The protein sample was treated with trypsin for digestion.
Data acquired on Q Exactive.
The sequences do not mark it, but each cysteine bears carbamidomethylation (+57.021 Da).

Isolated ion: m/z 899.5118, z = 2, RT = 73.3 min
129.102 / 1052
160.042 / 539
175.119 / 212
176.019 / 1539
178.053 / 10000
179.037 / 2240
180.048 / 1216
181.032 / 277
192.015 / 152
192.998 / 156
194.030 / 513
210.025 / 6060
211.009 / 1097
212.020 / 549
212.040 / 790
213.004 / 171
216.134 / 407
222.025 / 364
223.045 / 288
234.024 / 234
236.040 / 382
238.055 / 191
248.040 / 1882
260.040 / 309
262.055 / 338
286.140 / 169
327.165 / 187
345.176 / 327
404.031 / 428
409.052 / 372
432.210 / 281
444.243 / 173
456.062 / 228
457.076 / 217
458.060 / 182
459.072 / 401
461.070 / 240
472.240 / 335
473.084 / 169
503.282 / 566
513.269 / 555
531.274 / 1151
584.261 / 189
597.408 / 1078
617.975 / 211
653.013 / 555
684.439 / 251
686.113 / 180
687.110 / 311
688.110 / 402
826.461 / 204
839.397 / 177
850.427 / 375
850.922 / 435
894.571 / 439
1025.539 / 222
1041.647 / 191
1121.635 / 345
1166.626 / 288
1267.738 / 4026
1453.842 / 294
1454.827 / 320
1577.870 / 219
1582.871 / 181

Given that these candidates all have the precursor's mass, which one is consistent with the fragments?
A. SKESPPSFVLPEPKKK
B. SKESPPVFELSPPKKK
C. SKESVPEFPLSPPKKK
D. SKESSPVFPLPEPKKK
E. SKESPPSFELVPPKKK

C, sequence SKESVPEFPLSPPKKK. b and y ions matched: 6 for A, 8 for B, 12 for C, 6 for D and 7 for E.

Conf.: 0.99
Annotation:
y1-H2O 129.10
b2 216.13
b3-H2O 327.17
b3 345.18
b4 432.21
internal-KESV 444.24
a5 503.28
b5-H2O 513.27
b5 531.27
y5 597.41
y6 684.44
b15++ 826.46
y8 894.57
y9 1041.65
y11 1267.74
y13 1453.84
y14 1582.87